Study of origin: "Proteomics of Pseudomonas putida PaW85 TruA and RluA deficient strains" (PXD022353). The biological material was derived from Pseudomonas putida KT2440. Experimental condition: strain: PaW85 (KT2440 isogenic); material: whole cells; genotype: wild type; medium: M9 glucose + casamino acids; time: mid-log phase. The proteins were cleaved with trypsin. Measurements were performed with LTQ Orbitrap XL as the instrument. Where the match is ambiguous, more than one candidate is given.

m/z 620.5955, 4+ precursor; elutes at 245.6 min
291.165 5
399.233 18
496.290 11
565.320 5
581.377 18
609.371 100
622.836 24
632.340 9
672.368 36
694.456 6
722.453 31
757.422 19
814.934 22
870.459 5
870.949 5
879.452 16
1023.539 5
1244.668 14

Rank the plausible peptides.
{"RIEPLIEDGLVDEVLRPLMSGK": "85%", "RIEPLIEDGLVDEVIRPLMSGK": "15%"}
I/L variants: identical fragment masses.

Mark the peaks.
b5 at 609.371, y12^2 at 672.368, b6 at 722.453, y11^2 at 622.836, y15^2 at 814.934, y14^2 at 757.422, a5 at 581.377, b3 at 399.233, y16^2 at 879.452, y11 at 1244.668, b4 at 496.290, y6 at 632.340, a6 at 694.456, b9 at 1023.539, y3 at 291.165, y16-17^2 at 870.949, y10^2 at 565.320

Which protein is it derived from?
non-specific serine/threonine protein kinase (PP_2912, Q88IT7), residues 6 to 27.

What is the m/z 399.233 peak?
m/z 399.233 is due to b3, that is, the first 3 residues (RIE), charge 1+.

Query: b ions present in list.
b3, b4, b5, b6 and b9.